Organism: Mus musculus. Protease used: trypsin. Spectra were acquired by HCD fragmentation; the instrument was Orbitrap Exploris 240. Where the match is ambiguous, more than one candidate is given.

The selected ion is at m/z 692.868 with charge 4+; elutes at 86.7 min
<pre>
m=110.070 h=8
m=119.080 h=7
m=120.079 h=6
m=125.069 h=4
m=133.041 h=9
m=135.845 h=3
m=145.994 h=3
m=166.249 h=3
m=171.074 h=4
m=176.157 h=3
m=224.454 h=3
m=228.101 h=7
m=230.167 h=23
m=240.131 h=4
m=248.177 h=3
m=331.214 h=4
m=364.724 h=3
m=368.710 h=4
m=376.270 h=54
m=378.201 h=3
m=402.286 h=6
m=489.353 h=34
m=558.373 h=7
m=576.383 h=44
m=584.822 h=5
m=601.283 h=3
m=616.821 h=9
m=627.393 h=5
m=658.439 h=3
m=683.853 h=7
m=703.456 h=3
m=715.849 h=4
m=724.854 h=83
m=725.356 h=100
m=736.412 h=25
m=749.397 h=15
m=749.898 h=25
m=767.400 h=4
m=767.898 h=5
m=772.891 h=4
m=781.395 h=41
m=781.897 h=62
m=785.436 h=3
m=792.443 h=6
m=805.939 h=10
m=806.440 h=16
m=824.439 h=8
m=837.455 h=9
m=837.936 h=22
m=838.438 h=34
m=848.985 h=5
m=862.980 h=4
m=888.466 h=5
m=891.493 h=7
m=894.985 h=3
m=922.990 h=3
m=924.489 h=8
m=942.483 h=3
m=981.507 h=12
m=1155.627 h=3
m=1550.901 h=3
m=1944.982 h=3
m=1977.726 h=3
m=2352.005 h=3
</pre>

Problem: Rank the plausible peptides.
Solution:
- [+229.1629]-TVM[+15.9949]VGDRLDTDILLGSTC[+57.0215]SLK[+229.1629] (99%)

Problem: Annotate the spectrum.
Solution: imm. C(cam) 133.041, cleaved tag 230.167, b1 331.214, y4^2 368.710, y1 376.270, a2 402.286, y2 489.353, y3-18 558.373, y3 576.383, b9^2 616.821, b11-18^2 715.849, b11^2 724.854, b11^2 iso1 725.356, y4 736.412, b12-17^2 772.891, b12^2 781.395, b12^2 iso1 781.897, y5 837.455, b13^2 837.936, b13^2 iso1 838.438, b15^2 922.990, y6 924.489, y7 981.507